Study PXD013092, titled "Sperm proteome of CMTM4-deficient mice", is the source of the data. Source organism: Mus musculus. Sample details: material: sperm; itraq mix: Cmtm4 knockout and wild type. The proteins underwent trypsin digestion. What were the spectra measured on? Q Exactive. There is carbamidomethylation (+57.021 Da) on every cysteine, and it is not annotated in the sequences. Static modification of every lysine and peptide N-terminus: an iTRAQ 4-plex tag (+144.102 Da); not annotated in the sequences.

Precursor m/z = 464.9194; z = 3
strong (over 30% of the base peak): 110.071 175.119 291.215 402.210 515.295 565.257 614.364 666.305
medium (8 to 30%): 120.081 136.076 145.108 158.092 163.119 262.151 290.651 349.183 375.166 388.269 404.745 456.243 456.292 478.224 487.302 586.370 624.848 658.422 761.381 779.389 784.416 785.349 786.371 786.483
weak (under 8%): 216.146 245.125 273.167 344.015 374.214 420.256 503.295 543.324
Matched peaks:
  175.119 y(1)
  262.151 y(2)
  349.183 y(3)
  478.224 y(4)
  565.257 y(5)
  666.305 y(6)
  779.389 y(7)
  216.146 b(1)
  273.167 b(2)
  402.210 b(3)
  515.295 b(4)
  614.364 b(5)
  158.092 y(1)-NH3
  245.125 y(2)-NH3
  761.381 y(7)-H2O
  374.214 a(3)
  487.302 a(4)
  586.370 a(5)
  145.108 cleaved tag
Ranking:
- AGELVLTSESSR | 0.99
Modifications: only the fixed ones | Formula: C55[13C]3H101N16[15N]O22 | Theoretical neutral mass: 1391.7378 Da | Matched intensity: 62% | Bonds covered: 11 of 11 | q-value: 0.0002 | Source protein: Large ribosomal subunit protein mL62 (Mrpl58, Q8R035) | Residues: 130-141 | Species: Mus musculus